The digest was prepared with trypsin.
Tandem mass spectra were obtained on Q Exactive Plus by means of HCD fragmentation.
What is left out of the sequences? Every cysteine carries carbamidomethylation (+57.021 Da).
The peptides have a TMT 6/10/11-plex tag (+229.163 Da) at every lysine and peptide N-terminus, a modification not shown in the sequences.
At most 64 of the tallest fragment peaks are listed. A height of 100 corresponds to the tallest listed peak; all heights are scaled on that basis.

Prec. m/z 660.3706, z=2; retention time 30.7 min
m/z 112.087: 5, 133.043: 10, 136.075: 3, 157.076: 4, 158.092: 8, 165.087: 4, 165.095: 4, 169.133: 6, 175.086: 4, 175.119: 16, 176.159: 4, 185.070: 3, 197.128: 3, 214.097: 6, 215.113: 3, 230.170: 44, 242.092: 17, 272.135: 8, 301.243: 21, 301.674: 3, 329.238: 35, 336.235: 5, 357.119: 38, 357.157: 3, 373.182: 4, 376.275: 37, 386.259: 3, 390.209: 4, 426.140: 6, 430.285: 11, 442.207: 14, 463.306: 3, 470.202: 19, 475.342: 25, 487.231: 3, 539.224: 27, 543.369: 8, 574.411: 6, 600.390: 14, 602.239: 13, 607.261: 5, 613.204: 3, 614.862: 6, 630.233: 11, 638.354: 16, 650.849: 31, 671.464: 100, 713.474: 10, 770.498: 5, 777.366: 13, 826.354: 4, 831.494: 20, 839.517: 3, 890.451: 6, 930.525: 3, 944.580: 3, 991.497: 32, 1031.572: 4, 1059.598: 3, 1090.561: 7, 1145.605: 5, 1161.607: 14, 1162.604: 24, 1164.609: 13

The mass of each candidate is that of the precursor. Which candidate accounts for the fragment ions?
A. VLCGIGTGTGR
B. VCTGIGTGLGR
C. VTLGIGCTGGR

C, namely VTLGIGCTGGR.

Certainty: firm, 99%
Peak labels: 230.170 cleaved tag, 329.238 b1, 991.497 y10, 301.243 a1, 175.119 y1, 600.390 b4, 777.366 y8, 430.285 b2, 713.474 b5, 133.043 Imm-C(cam), 272.135 y3-17, 158.092 y1-17, 543.369 b3, 890.451 y9, 607.261 y6, 770.498 b6, 112.087 Imm-R-17, 373.182 y4-17, 1031.572 b8, 390.209 y4, 930.525 b7, 215.113 y2-17